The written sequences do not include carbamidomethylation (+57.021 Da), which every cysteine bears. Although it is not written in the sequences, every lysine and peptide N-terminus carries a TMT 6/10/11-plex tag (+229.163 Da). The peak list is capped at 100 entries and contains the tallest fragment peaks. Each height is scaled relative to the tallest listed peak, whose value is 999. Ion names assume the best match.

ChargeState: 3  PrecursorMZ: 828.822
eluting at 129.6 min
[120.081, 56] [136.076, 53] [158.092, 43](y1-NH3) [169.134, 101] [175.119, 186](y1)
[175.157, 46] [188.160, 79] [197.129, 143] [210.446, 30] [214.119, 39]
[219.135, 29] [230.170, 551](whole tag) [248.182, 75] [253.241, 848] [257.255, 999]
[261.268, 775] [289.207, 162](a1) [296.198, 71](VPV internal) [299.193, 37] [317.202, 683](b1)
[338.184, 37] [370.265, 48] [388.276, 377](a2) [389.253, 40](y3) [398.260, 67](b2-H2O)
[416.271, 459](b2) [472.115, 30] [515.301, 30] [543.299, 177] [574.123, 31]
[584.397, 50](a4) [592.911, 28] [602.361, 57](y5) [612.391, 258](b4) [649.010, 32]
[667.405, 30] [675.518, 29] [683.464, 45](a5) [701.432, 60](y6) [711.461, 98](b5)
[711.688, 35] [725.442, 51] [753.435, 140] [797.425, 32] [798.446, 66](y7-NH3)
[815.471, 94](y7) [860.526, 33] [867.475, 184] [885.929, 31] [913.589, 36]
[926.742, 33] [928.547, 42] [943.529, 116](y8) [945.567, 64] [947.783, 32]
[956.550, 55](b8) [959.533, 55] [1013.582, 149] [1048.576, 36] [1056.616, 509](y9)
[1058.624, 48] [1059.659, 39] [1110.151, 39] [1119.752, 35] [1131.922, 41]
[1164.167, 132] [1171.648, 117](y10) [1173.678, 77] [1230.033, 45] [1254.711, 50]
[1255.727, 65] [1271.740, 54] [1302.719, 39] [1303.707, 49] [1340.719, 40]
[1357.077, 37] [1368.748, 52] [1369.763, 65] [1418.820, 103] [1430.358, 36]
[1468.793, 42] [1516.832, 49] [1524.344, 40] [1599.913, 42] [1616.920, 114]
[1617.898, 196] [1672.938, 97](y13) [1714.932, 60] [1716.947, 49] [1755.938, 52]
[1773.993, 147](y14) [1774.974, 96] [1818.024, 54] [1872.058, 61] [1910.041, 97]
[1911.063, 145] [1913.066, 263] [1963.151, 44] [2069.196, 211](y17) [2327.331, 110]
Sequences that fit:
1) SVPVVTGSKDLQNVNVTLR (confidence 0.99)
Modifications: only the fixed ones; Calculated monoisotopic mass: 2483.4477 Da; Bond coverage: 14 of 18; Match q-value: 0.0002; Protein: Prohibitin (MGAL_10B041228, A0A8B6G5S6); Protein positions: 73-91; Protein's organism: Mytilus galloprovincialis; Neutral mass: 2483.444 Da; Stretches of unproven order: P3-V4, G7-S8, N15-V16, T17-L18

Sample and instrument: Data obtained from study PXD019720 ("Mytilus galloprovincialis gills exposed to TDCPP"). Sample species: Mytilus galloprovincialis. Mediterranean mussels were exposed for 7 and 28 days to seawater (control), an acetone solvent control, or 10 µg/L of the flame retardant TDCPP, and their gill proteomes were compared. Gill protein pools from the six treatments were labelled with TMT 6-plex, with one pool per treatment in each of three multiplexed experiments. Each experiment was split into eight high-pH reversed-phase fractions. Recorded for this sample: run type: fraction series; material: gills; mixed conditions: control, solvent control (acetone) and TDCPP 10 µg/L at 7 and 28 days; extract: high pH reversed-phase peptide fraction; fraction: fraction 7. Peptides were produced with trypsin as the protease. Spectra from LTQ Orbitrap Elite.